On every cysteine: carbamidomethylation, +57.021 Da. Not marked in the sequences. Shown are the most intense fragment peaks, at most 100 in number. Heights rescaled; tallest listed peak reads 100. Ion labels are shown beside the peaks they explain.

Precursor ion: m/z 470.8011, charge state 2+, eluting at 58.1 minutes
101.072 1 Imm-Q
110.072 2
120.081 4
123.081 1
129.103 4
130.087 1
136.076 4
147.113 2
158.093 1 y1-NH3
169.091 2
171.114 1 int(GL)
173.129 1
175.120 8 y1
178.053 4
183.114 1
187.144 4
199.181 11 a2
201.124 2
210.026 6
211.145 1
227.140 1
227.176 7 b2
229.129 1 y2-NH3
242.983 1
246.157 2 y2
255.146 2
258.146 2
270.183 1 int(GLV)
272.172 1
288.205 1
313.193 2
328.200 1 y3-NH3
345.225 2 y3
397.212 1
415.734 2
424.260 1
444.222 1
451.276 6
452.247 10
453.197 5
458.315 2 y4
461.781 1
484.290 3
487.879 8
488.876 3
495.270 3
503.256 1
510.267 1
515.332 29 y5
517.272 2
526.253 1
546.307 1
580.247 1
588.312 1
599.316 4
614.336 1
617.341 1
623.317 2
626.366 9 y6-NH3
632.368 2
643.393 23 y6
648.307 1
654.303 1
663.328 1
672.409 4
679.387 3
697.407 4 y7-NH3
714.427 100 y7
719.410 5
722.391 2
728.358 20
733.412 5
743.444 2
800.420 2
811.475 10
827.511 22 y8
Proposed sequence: LLAQGLVAR
Assignment confidence: 99%
Formula: C42H77N13O11
Precursor mass error: +1.2 ppm
Intensity explained: 57%
Backbone bonds with an ion: 8 of 8
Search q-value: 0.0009
Protein match: AAA+ ATPase domain-containing protein (CHLRE_01g019850v5, A0A2K3E613)
Organism: Chlamydomonas reinhardtii
Observed mass: 939.588 Da

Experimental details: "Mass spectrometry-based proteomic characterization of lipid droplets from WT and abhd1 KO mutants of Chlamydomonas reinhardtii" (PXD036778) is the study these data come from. The sample was obtained from Chlamydomonas reinhardtii. Proteins were subjected to digestion with trypsin. What were the spectra measured on? Q Exactive HF.